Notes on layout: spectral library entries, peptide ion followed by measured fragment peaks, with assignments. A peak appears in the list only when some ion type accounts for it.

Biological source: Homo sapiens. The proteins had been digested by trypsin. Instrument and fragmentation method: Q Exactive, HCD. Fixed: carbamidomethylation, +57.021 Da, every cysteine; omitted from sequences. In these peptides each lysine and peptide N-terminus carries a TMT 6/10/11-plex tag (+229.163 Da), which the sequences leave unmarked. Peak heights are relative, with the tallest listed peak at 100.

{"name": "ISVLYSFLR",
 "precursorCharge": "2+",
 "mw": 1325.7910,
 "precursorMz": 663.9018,
 "peaks": {"120.081": [37.4, "imm(F)"],"136.076": [25.6, "imm(Y)"],"158.093": [10.1, "y1-NH3"],"175.119": [43.0, "y1"],"230.170": [100.0, "cleaved tag"],"271.177": [10.2, "y2-NH3"],"288.202": [7.0, "y2"],"315.259": [22.8, "a1"],"343.254": [24.9, "b1"],"418.243": [8.0, "y3-NH3"],"430.287": [26.4, "b2"],"501.358": [8.6, "a3"],"529.355": [26.4, "b3"],"642.438": [57.3, "b4"],"685.370": [8.1, "y5"],"798.451": [10.2, "y6"],"805.503": [12.3, "b5"],"874.521": [25.9, "b6-H2O"],"892.532": [26.4, "b6"],"984.551": [38.6, "y8"]}}
Confidence: firm

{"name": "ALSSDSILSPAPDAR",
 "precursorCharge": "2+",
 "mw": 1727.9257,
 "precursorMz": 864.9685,
 "peaks": {"141.102": [2.4, "int. PA-CO"],"158.092": [4.4, "y1-NH3"],"169.097": [4.3, "int. PA"],"175.119": [21.2, "y1"],"201.124": [2.5, "int. LS"],"213.087": [4.6, "int. PD"],"230.170": [46.9, "cleaved tag"],"246.156": [100.0, "y2"],"273.212": [17.3, "a1"],"284.124": [3.6, "int. APD"],"301.207": [37.8, "b1"],"414.292": [16.1, "b2"],"441.209": [15.6, "y4-NH3"],"458.236": [3.3, "y4"],"501.324": [10.7, "b3"],"588.355": [3.7, "b4"],"609.302": [4.1, "y6-NH3"],"626.327": [12.7, "y6"],"703.382": [34.6, "b5"],"713.356": [12.9, "y7"],"772.409": [4.3, "b6-H2O"],"790.416": [23.8, "b6"],"826.440": [4.0, "y8"],"855.964": [4.6, "p-H2O 2+"],"875.502": [3.4, "a7"],"903.497": [23.8, "b7"],"1016.580": [21.4, "b8"],"1026.558": [30.4, "y10"],"1103.613": [12.2, "b9"],"1271.698": [3.6, "b11"],"1315.653": [12.8, "y13"],"1428.736": [10.7, "y14"]}}
Confidence: firm

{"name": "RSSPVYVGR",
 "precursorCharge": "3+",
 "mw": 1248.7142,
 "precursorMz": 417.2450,
 "peaks": {"136.076": [47.3, "imm(Y)"],"157.097": [3.4, "int. VG"],"158.092": [20.3, "y1-NH3"],"169.134": [12.4, "int. PV-CO"],"175.119": [44.3, "y1"],"193.639": [10.3, "b1 2+"],"197.128": [4.3, "int. PV"],"215.114": [20.2, "y2-NH3"],"230.170": [22.7, "cleaved tag"],"232.140": [17.0, "y2"],"235.144": [21.6, "int. VY-CO"],"263.139": [14.3, "int. VY"],"271.666": [5.6, "b3-H2O 2+"],"280.671": [4.3, "b3 2+"],"320.193": [5.5, "b4-H2O 2+"],"329.198": [5.4, "b4 2+"],"331.208": [32.3, "y3"],"360.192": [11.2, "int. PVY"],"378.731": [18.2, "b5 2+"],"456.277": [10.1, "b2-NH3"],"460.264": [27.9, "b6 2+"],"494.272": [100.0, "y4"],"509.797": [3.0, "b7 2+"],"543.309": [68.7, "b3-NH3"],"593.341": [20.9, "y5"],"657.391": [4.7, "b4"],"690.392": [26.3, "y6"],"728.461": [5.8, "a5"],"739.429": [9.9, "b5-NH3"],"756.459": [18.7, "b5"],"777.423": [6.0, "y7"],"891.521": [3.6, "a6"],"919.516": [5.8, "b6"]}}
Confidence: firm

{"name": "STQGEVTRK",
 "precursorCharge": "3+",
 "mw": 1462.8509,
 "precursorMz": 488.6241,
 "peaks": {"230.170": [100.0, "cleaved tag"],"266.692": [2.4, "y2 2+"],"289.207": [2.8, "a1"],"317.202": [11.5, "b1"],"366.750": [32.8, "y4 2+"],"376.276": [38.5, "y1"],"390.253": [2.6, "a2"],"418.250": [5.6, "b2"],"482.619": [5.3, "p-H2O 3+"],"515.350": [11.6, "y2-NH3"],"544.797": [4.2, "b8 2+"],"546.308": [12.9, "b3"],"574.335": [15.2, "y8 2+"],"586.304": [3.2, "b4-NH3"],"603.330": [30.0, "b4"],"616.397": [44.3, "y3-NH3"],"704.377": [16.0, "a5"],"714.358": [3.1, "b5-H2O"],"715.469": [10.9, "y4-NH3"],"732.373": [59.4, "b5"],"831.440": [5.1, "b6"],"901.529": [5.1, "y6-NH3"]}}
Confidence: firm

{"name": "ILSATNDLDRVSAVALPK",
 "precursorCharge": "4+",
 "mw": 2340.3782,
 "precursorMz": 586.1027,
 "peaks": {"230.170": [32.1, "cleaved tag"],"237.168": [29.1, "y2 2+"],"315.260": [11.5, "a1"],"343.254": [28.7, "b1"],"376.276": [36.7, "y1"],"428.343": [3.4, "a2"],"456.338": [29.4, "b2"],"473.329": [100.0, "y2"],"525.360": [1.2, "b3-H2O"],"543.371": [6.8, "b3"],"596.396": [1.8, "b4-H2O"],"614.408": [6.3, "b4"],"656.361": [1.3, "b10-NH3 2+"],"657.450": [2.5, "y4"],"664.871": [3.5, "b10 2+"],"697.444": [1.3, "b5-H2O"],"714.405": [2.4, "b11 2+"],"715.456": [3.2, "b5"],"748.918": [6.8, "b12-H2O 2+"],"757.923": [14.6, "b12 2+"],"784.432": [7.0, "b13-H2O 2+"],"793.441": [40.5, "b13 2+"],"812.465": [1.3, "b6-NH3"],"834.465": [1.7, "b14-NH3 2+"],"842.975": [29.4, "b14 2+"],"864.496": [7.3, "y14 2+"],"878.494": [15.7, "b15 2+"],"944.527": [7.3, "b7"],"1057.610": [1.4, "b8"],"1172.638": [3.3, "b9"],"1311.712": [1.9, "b10-NH3"]}}
Confidence: firm